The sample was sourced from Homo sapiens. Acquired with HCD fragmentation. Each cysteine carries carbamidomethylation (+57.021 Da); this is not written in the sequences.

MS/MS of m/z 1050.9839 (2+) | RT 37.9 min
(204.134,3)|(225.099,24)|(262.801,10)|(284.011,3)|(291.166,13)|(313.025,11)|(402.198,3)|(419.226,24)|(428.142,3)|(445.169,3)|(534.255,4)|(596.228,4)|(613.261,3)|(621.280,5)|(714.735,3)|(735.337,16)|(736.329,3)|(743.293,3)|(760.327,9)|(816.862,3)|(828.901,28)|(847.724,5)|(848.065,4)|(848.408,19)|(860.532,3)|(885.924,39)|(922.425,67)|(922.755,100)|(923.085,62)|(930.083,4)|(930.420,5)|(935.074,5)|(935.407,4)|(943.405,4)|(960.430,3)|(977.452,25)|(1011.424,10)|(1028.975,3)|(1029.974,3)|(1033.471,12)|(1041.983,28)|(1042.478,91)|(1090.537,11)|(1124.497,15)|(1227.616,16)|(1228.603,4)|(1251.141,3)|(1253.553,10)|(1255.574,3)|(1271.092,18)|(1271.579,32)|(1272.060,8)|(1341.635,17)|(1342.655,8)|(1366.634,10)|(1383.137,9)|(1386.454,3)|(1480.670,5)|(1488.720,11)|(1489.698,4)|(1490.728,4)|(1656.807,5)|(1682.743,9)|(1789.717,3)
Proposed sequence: GGTDNPAFNHIELNSDQSGK
Estimated probability: 99%
Alternatives: nothing close
Modified residues: none; Formula: C87H133N27O34; Theoretical neutral mass: 2099.9508 Da; Mass error: +1.2 ppm; Intensity explained: 50%; Bond coverage: 14 of 19; Protein's organism: Homo sapiens; Observed mass: 2099.953 Da
Matched peaks: y2 at 204.13, y3 at 291.17, y4-NH3 at 402.20, y4 at 419.23, b5-NH3 at 428.14, b5 at 445.17, y5 at 534.26, b7-NH3 at 596.23, b7 at 613.26, y6 at 621.28, y7 at 735.34, b8-NH3 at 743.29, b8 at 760.33, y15++ at 828.90, y8 at 848.41, y16++ at 885.92, y9-NH3 at 960.43, y9 at 977.45, b10 at 1011.42, precursor-H2O++ at 1041.98, precursor-NH3++ at 1042.48, y10 at 1090.54, b11 at 1124.50, y11 at 1227.62, b12 at 1253.55, y12 at 1341.64, b13 at 1366.63, b14 at 1480.67, y13 at 1488.72, y15 at 1656.81, b16 at 1682.74